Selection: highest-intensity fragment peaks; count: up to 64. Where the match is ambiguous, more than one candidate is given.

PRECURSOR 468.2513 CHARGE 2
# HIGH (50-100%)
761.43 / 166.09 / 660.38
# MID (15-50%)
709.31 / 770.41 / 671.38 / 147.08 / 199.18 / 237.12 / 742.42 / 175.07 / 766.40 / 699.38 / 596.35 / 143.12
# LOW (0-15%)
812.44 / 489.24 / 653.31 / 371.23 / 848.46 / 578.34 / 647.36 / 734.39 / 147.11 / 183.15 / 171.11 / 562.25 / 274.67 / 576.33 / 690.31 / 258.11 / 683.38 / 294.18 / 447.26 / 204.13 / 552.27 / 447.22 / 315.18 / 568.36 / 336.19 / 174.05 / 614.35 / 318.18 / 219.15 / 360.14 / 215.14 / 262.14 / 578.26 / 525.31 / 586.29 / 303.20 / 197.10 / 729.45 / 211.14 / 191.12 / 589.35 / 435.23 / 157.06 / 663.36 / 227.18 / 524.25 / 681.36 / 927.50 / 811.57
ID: SSTGRPIAF [0.99]
Modified residues: none; Precursor error: +0.9 ppm; Intensity explained: 61%; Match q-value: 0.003; Taxon: Mus musculus; Cleavage: one end was not made by the enzyme
Marked peaks:
y(1) 166.09
y(2) 237.12
y(4) 447.26
y(6) 660.38
y(7) 761.43
y(8) 848.46
b(2) 175.07
b(5) 489.24
b(6) 586.29
b(7) 699.38
b(8) 770.41
b(2)-H2O 157.06
b(3)-H2O 258.11
b(7)-H2O 681.36
a(2) 147.08
a(7) 671.38
a(8) 742.42
internal-PI-CO 183.15
internal-PI 211.14
internal-TGR 315.18

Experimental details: organism=Mus musculus. Experimental condition: material: RNA pull-down eluate from differentiated neuronal cell lysate; extract: desthiobiotinylated RNA affinity purification. Digestion enzyme: trypsin. MS used: Q Exactive HF. Where isotope peaks gave a fragment's charge, it was converted to its singly charged m/z.